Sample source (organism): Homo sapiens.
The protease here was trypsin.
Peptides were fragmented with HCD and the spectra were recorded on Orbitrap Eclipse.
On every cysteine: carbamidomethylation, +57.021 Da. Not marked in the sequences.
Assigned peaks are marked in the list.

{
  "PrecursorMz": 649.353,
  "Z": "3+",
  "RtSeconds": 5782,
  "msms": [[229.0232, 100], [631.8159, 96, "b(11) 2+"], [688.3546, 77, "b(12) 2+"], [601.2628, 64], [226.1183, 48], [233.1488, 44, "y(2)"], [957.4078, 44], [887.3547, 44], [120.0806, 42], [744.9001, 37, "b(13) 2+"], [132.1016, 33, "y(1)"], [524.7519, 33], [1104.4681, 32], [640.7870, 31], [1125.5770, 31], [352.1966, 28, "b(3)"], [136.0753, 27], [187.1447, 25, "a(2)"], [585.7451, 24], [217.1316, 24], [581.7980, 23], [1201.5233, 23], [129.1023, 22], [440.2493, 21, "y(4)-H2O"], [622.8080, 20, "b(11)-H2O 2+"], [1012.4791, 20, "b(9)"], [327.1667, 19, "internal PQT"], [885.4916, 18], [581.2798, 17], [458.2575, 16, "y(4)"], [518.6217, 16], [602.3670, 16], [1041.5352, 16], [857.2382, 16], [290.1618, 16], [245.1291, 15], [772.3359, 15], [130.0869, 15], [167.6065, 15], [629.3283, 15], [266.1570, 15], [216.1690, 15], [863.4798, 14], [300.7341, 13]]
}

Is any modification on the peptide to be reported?
Modifications to report: none.

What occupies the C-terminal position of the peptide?
L/I, leucine or isoleucine.

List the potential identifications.
- TLHTTASNWLHLIPQTL (99%)

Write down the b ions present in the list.
b3, b9, b11, b12 and b13.

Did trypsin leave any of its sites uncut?
No missed sites.